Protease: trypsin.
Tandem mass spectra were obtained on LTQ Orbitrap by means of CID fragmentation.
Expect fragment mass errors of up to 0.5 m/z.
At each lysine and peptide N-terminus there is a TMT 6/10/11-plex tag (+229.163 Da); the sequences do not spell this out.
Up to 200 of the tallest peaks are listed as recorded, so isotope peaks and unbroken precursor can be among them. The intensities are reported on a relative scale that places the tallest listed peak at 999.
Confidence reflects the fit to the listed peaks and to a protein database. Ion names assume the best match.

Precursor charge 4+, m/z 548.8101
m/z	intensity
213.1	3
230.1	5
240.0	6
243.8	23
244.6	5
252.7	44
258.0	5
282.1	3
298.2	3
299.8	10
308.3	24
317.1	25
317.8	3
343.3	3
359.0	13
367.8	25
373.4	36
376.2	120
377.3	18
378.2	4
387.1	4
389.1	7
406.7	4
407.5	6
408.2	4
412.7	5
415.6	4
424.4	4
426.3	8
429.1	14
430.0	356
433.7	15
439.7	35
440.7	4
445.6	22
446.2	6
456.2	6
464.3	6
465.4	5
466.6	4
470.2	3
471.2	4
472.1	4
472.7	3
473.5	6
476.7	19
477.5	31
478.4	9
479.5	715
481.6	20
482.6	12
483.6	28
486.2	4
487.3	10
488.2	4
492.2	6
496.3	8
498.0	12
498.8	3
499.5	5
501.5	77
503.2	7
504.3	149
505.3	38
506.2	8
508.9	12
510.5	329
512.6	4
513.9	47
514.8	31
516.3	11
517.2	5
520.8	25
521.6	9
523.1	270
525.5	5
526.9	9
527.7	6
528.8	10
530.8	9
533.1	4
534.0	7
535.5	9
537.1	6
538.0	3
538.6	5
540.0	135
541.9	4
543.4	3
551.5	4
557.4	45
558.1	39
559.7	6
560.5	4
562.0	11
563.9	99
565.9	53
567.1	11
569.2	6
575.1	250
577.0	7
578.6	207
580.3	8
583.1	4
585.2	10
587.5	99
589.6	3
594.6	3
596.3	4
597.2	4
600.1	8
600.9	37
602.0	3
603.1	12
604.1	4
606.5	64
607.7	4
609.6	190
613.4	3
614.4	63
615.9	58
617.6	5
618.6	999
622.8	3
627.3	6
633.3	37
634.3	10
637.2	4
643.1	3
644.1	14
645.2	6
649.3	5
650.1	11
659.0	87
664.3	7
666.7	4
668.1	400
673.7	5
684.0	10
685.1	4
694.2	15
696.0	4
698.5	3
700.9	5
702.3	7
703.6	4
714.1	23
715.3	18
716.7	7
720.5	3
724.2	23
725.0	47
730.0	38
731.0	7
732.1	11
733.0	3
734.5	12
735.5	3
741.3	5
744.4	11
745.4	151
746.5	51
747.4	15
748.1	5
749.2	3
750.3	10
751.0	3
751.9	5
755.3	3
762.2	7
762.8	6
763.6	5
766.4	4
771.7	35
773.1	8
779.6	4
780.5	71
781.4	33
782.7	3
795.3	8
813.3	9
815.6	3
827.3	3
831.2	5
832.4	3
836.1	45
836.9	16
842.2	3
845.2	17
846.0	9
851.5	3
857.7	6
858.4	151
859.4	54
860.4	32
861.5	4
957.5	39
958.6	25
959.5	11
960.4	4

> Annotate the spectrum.
376.2 is y1 +K, 504.3 is y2 +Q, 633.3 is y3 +E, 317.1 is y3^2+, 510.5 is y7^2+, 575.1 is y8^2+ +E, 618.6 is y9^2+ +S, 668.1 is y10^2+ +V, 614.4 is b4, 745.4 is b5 +M, 858.4 is b6 +L, 430.0 is b6^2+, 957.5 is b7 +V, 479.5 is b7^2+, 523.1 is b8^2+ +S, 587.5 is b9^2+ +E, 615.9 is b10^2+ +G, 730.0 is b12^2+ +DL, 780.5 is b13^2+ +T, 659.0 is y10-H2O^2+, 377.3 is y1 iso1, 505.3 is y2 iso1, 634.3 is y3 iso1, 746.5 is b5 iso1, 859.4 is b6 iso1, 958.6 is b7 iso1

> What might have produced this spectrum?
#1 LLSAMLVSEGDLTEQK | confident, 99%

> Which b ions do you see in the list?
b4, b5, b6, b7, b8, b9, b10, b12 and b13.

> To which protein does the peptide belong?
Sister chromatid cohesion protein PDS5 homolog A (PDS5A, Q29RF7), residues 863 to 878.

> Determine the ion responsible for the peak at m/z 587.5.
The m/z 587.5 peak is b9^2+, meaning the first 9 residues (LLSAMLVSE), charge 2+.